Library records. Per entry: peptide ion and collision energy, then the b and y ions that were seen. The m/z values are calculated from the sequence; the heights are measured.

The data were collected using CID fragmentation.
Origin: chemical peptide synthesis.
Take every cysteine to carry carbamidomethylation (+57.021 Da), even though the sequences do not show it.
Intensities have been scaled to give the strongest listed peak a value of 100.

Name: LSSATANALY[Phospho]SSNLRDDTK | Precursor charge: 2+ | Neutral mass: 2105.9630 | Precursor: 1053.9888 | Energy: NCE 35
# 质荷比;相对强度;归属
363.1874;3.00;y3
460.2402;2.00;b5
478.2144;5.00;y4
531.2773;2.00;b6
634.3155;10.00;y5
639.7717;1.00;y10^2
645.3203;5.00;b7
696.3138;2.00;y11^2
716.3574;6.00;b8
747.3995;7.00;y6
788.8538;6.00;y13^2
815.3853;2.00;b15^2
824.3723;8.00;y14^2
829.4414;2.00;b9
861.4424;9.00;y7
872.8987;2.00;b16^2
874.8962;17.00;y15^2
910.4147;14.00;y16^2
930.4122;13.00;b17^2
948.4745;9.00;y8
953.9307;18.99;y17^2
980.9360;10.00;b18^2
997.4468;4.00;y18^2
1035.5065;100.00;y9
1072.4711;4.00;b10
1159.5031;1.00;b11
1246.5352;1.00;b12
1278.5361;31.01;y10
1360.5780;3.00;b13
1391.6202;18.01;y11
1462.6573;11.00;y12
1473.6621;7.00;b14
1576.7003;9.00;y13
1629.7632;7.00;b15
1647.7374;5.00;y14
1744.7902;8.00;b16
1748.7850;1.00;y15
1859.8171;32.01;b17

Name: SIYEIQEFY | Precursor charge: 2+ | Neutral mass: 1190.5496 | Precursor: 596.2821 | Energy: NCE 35
# 质荷比;相对强度;归属
182.0812;30.00;y1
201.1234;4.00;b2
329.1496;26.00;y2
364.1867;7.00;b3
458.1922;28.00;y3
493.2293;42.99;b4
586.2507;100.00;y4
606.3134;33.01;b5
699.3348;26.00;y5
734.3719;34.01;b6
828.3774;8.00;y6
863.4146;29.00;b7
991.4407;11.00;y7
1010.4829;85.01;b8

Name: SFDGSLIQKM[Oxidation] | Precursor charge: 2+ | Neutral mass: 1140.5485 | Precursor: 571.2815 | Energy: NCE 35
# 质荷比;相对强度;归属
166.0532;13.00;y1
235.1077;41.99;b2
294.1482;64.01;y2
350.1347;28.00;b3
368.2071;1.00;y6^2
396.7178;3.00;y7^2
407.1561;7.00;b4
422.2068;87.01;y3
454.2313;21.00;y8^2
488.7585;16.00;b9^2
494.1881;13.00;b5
527.7655;16.00;y9^2
535.2908;100.00;y4
607.2722;22.00;b6
648.3749;48.00;y5
720.3563;40.99;b7
735.4069;17.00;y6
792.4284;50.00;y7
848.4149;37.01;b8
907.4553;100.00;y8
976.5098;50.98;b9

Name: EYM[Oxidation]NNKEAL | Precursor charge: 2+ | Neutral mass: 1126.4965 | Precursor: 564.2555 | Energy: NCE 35
# 质荷比;相对强度;归属
203.1390;28.39;y2
293.1132;3.70;b2
332.1816;6.17;y3
418.2025;13.57;y7^2
440.1486;8.64;b3
460.2766;22.22;y4
463.1896;9.88;b7^2
498.7082;100.00;b8^2
499.7342;8.64;y8^2
574.3195;9.88;y5
668.2344;6.17;b5
688.3624;33.33;y6
796.3294;4.94;b6
835.3978;14.82;y7
925.3720;19.75;b7
996.4091;18.52;b8

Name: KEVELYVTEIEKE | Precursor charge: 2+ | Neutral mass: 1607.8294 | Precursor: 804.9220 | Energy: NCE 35
# 质荷比;相对强度;归属
258.1448;11.00;b2
276.1554;20.00;y2
357.2133;9.00;b3
405.1980;16.00;y3
481.7633;5.00;b8^2
486.2558;8.00;b4
518.2820;20.00;y4
546.2846;1.00;b9^2
599.3399;37.01;b5
602.8266;3.00;b10^2
626.8190;1.00;y10^2
647.3246;18.01;y5
667.3479;4.00;b11^2
731.3954;24.00;b12^2
740.8745;21.00;y12^2
748.3723;68.02;y6
762.4033;43.99;b6
847.4407;46.00;y7
861.4716;68.02;b7
962.5193;23.00;b8
1010.5041;89.99;y8
1091.5619;37.01;b9
1123.5881;34.01;y9
1204.6460;66.99;b10
1252.6307;28.00;y10
1333.6886;100.00;b11
1351.6991;41.99;y11
1461.7836;3.00;b12
1480.7417;40.99;y12

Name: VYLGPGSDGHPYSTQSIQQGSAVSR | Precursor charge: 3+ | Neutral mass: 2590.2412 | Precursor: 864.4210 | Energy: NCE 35
# 质荷比;相对强度;归属
262.1510;2.00;y2
263.1390;6.00;b2
361.2194;4.00;y3
376.2231;4.00;b3
416.7172;2.00;y8^2
432.2565;4.00;y4
433.2445;6.00;b4
516.7753;1.00;y10^2
519.2885;3.00;y5
576.3100;22.00;y6
587.3188;2.00;b6
622.2908;2.00;b12^2
631.3284;3.00;y12^2
665.8068;2.00;b13^2
674.3508;4.00;b7
674.8444;2.00;y13^2
704.3686;17.00;y7
716.3306;4.00;b14^2
756.3761;2.00;y14^2
780.3599;9.00;b15^2
789.3777;4.00;b8
804.9025;11.00;y15^2
823.8759;9.00;b16^2
832.4272;42.99;y8
846.3992;37.99;b9
880.4179;3.00;b17^2
901.9426;9.00;y17^2
944.4472;16.00;b18^2
945.5112;8.00;y9
959.4561;11.00;y18^2
983.4581;5.00;b10
1002.9721;10.00;y19^2
1008.4765;11.00;b19^2
1031.4829;6.00;y20^2
1032.5432;13.00;y10
1036.9872;5.00;b20^2
1080.5109;79.00;b11
1108.5200;100.00;y22^2
1116.0219;4.00;b22^2
1160.6018;4.00;y11
1165.0620;75.00;y23^2
1209.0720;3.00;b24^2
1243.5742;2.00;b12
1246.5936;3.00;y24^2
1261.6495;1.00;y12
1330.6062;1.00;b13
1348.6815;2.00;y13
1559.7125;1.00;b15

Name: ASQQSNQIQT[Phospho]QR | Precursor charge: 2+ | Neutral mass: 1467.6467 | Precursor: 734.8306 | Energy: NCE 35
# 质荷比;相对强度;归属
287.1350;3.00;b3
303.1775;26.00;y2
415.1936;14.00;b4
484.1915;60.99;y3
502.2256;13.00;b5
527.7375;2.00;y8^2
591.7668;12.00;y9^2
612.2501;43.99;y4
616.2686;10.00;b6
655.7961;39.99;y10^2
699.3121;9.00;y11^2
725.3342;100.00;y5
744.3271;6.00;b7
853.3928;8.00;y6
857.4112;28.00;b8
967.4357;37.01;y7
985.4697;33.01;b9
1054.4678;42.99;y8
1166.4838;7.00;b10
1182.5262;1.00;y9
1294.5424;8.00;b11

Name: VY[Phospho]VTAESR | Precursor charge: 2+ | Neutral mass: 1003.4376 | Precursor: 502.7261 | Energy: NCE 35
# 质荷比;相对强度;归属
175.1190;2.00;y1
262.1510;38.99;y2
343.1053;85.01;b2
391.1936;20.00;y3
442.1738;37.01;b3
462.2307;32.01;y4
543.2214;16.00;b4
563.2784;64.99;y5
614.2585;9.00;b5
662.3468;100.00;y6
743.3011;14.00;b6
905.3765;17.00;y7

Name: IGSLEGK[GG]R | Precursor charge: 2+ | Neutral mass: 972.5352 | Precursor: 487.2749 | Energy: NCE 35
# 质荷比;相对强度;归属
171.1128;9.00;b2
175.1190;10.00;y1
258.1448;18.01;b3
302.1641;3.00;y4^2
358.7061;8.00;y5^2
371.2289;8.00;b4
402.2221;68.99;y6^2
417.2568;10.00;y2
430.7329;64.99;y7^2
474.2783;100.00;y3
500.2715;10.00;b5
557.2930;9.00;b6
603.3209;100.00;y4
716.4050;26.00;y5
799.4308;9.00;b7
803.4370;25.00;y6
860.4584;26.00;y7

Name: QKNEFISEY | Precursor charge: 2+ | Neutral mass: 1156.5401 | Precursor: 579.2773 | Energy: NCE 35
# 质荷比;相对强度;归属
182.0812;12.73;y1
311.1237;3.64;y2
380.7030;1.82;b6^2
398.1558;100.00;y3
488.7404;41.82;b8^2
500.2463;3.64;b4
511.2399;10.91;y4
647.3148;7.28;b5
658.3083;9.09;y5
760.3988;34.55;b6
847.4308;9.09;b7
901.3938;5.45;y7
976.4734;14.55;b8